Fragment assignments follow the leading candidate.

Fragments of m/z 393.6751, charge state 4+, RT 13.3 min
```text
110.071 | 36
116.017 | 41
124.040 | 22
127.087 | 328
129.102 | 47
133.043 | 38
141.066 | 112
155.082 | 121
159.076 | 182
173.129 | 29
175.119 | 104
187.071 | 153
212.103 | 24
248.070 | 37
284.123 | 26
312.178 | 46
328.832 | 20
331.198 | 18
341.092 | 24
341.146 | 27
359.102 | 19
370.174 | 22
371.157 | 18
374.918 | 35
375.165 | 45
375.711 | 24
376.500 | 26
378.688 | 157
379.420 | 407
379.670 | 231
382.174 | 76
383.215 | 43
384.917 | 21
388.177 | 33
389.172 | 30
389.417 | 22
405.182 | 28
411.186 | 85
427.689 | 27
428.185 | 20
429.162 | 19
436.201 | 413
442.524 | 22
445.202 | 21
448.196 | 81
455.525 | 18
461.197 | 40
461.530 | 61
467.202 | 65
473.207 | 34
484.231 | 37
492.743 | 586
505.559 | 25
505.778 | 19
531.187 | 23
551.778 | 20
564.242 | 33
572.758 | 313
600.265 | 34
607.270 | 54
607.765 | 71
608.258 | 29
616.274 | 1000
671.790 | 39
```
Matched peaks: y10 2+ = 616.274, y8 2+ = 492.743, y7 2+ = 436.201, y13 4+ = 379.420, a2 = 127.087, y9 2+ = 572.758, y13 4+ 13C = 379.670, internal GE-CO = 159.076, y6 2+ = 378.688, internal GE = 187.071, b2 = 155.082, y1 = 175.119, y10 3+ = 411.186, y9 3+ = 382.174, y10-NH3 2+ = 607.765, y10-H2O 2+ = 607.270, y2 = 312.178, y3 = 383.215, y11-H2O 2+ = 671.790, imm(C(cam)) = 133.043, y8-NH3 2+ = 484.231, internal SC[Carbamidomethyl] = 248.070, imm(H) = 110.071, y5 = 600.265, y12 3+ = 473.207, y9-NH3 2+ = 564.242, parent-H2O 4+ = 389.172, y7-NH3 2+ = 427.689, b4 = 341.146, internal PGE = 284.123, y13 3+ = 505.559, b3 = 212.103, internal PGESC[Carbamidomethyl] = 531.187, parent-NH3 4+ = 389.417, y6-NH3 2+ = 370.174, y8 3+ = 328.832, internal PGES = 371.157
Interpretation: GPGESC[Carbamidomethyl]LDRGC[Carbamidomethyl]AHR
Conf.: secure, 99%
Also possible: none found
Elemental formula: C60H98N24O22S2 | Calculated monoisotopic mass: 1570.6729 Da

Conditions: Sample conditions: run type: standard. Fragmentation method: HCD. Material: synthetic peptides.